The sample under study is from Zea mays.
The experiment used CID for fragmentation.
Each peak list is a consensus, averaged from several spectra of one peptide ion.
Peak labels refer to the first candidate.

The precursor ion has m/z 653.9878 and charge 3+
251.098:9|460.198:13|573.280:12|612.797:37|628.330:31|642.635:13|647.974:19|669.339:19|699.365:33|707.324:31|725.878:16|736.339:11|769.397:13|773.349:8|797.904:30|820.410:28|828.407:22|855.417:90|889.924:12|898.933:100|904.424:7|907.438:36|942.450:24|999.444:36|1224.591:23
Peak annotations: y6 773.349 | y8 +PE 999.444 | y10 +PK 1224.591 | y10++ 612.797 | y11++ +I 669.339 | y12++ +L 725.878 | y13++ +S 769.397 | y14++ +G 797.904 | y15++ +D 855.417 | y16++ +S 898.933 | b2 +YS 251.098 | b7 736.339 | y16-H2O++ 889.924 | prec-H2O+++ 647.974
Candidates, best first:
  YSDGSLIPKPEYWGGYK [secure]
Explained intensity: 63%; Backbone bonds with an ion: 9 of 16; Stretches of unproven order: P8-K9, P10-E11, Y12-K17